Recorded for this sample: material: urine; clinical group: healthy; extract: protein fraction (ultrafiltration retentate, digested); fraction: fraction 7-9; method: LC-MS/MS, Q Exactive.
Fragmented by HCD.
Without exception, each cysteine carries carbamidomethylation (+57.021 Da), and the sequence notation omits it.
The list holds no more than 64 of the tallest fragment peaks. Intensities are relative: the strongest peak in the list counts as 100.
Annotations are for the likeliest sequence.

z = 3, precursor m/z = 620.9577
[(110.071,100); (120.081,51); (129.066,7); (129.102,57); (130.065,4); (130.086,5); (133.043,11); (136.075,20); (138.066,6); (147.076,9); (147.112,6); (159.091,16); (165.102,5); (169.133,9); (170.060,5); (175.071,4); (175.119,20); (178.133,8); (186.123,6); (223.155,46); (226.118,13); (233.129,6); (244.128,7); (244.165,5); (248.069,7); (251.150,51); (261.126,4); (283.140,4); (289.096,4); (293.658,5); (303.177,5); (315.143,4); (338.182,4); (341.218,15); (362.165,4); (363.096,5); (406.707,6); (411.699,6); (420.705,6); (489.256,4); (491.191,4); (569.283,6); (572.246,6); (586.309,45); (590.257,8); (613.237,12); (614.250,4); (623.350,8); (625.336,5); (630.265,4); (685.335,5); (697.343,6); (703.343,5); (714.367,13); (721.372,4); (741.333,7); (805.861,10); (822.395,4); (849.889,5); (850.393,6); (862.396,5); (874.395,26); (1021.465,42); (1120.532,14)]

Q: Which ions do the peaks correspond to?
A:
| m/z | ion |
|---|---|
| 175.119 | y1 |
| 303.177 | y2 |
| 489.256 | y3 |
| 586.309 | y4 |
| 293.658 | y4(2+) |
| 714.367 | y5 |
| 874.395 | y6 |
| 1021.465 | y7 |
| 1120.532 | y8 |
| 805.861 | y12(2+) |
| 862.396 | y13(2+) |
| 251.150 | b2 |
| 338.182 | b3 |
| 613.237 | b5 |
| 741.333 | b6 |
| 420.705 | b7(2+) |
| 569.283 | y4-NH3 |
| 697.343 | y5-NH3 |
| 362.165 | b6-H2O(2+) |
| 822.395 | b7-H2O |
| 411.699 | b7-H2O(2+) |
| 223.155 | a2 |
| 226.118 | QP internal |
| 244.128 | DK internal |
| 248.069 | SC internal |
| 289.096 | CQ internal |
| 315.143 | WQ internal |
| 363.096 | SCD internal |
| 491.191 | SCDK internal |
| 110.071 | imm H |
| 120.081 | imm F |
| 133.043 | imm C(cam) |
| 159.091 | imm W |

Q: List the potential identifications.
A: HLSCDKVFCQPWQR - 0.99